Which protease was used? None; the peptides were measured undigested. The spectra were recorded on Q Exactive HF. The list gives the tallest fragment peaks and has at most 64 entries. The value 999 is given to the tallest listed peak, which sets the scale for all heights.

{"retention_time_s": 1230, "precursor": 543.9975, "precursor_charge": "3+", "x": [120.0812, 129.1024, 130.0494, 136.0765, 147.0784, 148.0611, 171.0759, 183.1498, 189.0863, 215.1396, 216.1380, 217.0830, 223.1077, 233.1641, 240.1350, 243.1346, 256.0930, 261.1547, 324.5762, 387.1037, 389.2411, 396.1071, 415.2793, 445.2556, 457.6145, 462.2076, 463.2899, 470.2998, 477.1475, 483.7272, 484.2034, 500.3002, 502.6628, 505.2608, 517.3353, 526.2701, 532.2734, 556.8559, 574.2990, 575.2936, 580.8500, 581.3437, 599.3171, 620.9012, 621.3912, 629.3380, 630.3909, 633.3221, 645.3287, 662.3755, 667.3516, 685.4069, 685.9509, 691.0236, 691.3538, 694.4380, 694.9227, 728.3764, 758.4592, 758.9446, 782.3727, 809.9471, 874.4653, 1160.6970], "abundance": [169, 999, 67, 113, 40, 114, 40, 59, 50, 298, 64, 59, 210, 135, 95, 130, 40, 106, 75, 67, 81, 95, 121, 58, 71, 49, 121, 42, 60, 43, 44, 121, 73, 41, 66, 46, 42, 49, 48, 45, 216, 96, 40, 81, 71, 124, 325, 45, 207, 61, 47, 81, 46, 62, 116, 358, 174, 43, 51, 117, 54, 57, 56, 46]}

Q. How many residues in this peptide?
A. Its length is 14 residues.

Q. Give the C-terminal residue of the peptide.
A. Glutamate (E)

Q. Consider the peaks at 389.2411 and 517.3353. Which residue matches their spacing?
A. With a residue mass of 128.0950, lysine (K) matches the gap of 128.0942.

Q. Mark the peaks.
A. 148.06 y1 +E; 389.24 y3 +KL; 517.34 y4 +K; 415.28 y7^2+ +AKL; 1160.70 y10 +TTE; 580.85 y10^2+; 630.39 y11^2+ +V; 694.44 y12^2+ +K; 463.29 y12^3+; 758.94 y13^2+ +E; 243.13 b2 +LE; 470.30 b4 +KV; 130.05 y1-H2O; 215.14 a2

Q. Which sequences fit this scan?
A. LEKVTTEAKLKKLE [confident, 99%]